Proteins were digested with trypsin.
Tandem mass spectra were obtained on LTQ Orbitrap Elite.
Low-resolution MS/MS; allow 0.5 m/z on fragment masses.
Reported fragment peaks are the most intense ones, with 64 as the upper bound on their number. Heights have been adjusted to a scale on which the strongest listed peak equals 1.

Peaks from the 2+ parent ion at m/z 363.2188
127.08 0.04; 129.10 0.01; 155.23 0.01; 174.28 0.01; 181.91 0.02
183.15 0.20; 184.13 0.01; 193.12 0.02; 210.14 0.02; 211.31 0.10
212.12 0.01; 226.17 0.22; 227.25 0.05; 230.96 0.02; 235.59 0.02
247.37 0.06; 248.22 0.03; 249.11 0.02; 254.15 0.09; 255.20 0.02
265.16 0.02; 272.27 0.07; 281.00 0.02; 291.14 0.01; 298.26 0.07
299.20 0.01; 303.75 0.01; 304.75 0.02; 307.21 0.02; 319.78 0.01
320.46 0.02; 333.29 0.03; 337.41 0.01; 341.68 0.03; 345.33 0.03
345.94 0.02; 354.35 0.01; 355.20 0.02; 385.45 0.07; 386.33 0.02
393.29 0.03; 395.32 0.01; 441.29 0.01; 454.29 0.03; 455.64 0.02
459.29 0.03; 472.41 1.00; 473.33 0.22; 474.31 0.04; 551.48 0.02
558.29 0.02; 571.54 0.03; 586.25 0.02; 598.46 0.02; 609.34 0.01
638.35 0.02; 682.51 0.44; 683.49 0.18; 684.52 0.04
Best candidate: PGSLVPR (confidence 0.60)
Precursor neutral mass: 724.423 Da
Assignments:
254.15,y(2)-H2O
272.27,y(2)
127.08,a(2)
454.29,b(5)
571.54,y(5)
551.48,b(6)